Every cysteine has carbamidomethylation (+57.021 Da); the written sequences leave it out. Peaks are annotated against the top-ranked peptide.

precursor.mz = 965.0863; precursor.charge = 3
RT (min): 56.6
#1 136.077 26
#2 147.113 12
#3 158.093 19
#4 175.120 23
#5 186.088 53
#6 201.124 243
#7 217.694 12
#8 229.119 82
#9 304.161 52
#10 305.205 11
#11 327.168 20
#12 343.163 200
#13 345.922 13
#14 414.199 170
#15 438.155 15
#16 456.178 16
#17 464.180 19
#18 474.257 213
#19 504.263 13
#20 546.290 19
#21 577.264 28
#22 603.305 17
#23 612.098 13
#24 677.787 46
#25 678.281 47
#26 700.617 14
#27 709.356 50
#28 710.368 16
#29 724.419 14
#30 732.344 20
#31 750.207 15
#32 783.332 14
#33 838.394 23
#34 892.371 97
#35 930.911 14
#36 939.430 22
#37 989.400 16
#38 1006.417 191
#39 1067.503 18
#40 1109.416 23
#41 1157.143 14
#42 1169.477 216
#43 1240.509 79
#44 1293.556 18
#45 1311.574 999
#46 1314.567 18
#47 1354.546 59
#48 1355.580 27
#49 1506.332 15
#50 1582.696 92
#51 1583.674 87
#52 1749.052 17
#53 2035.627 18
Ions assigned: 147.113 y1 +K | 474.257 y4 +PTE | 603.305 y5 +E | 732.344 y6 +E | 892.371 y7 +C | 1006.417 y8 +N | 1169.477 y9 +Y | 1240.509 y10 +A | 1354.546 y11 +N | 677.787 y11^2 | 1582.696 y13 +DI | 1311.574 b11 | 229.119 y4-17^2 | 989.400 y8-17 | 783.332 y13-17^2 | 456.178 b4-18 | 158.093 int. NA-28 | 186.088 int. NA | 343.163 int. DIN | 414.199 int. DINA | 136.077 immonium Y
Peptide call: (carb)-DSVEDHLAWSKDINAYNCEEPTEK (prob. 90%)
Formula: C122H181N33O47S; Theoretical neutral mass: 2892.2508 Da; Share of listed intensity explained: 73%; Bonds covered: 10 of 23; Species: Homo sapiens; Observed mass: 2892.237 Da; Order not fixed by the main ion series: D1-K11, D12-I13, P21-E23

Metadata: Organism: Homo sapiens. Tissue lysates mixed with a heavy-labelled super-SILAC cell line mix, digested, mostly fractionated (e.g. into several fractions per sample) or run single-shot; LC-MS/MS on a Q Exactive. Experimental condition: strain: HMEC; material: cell line. Fragmentation used: HCD.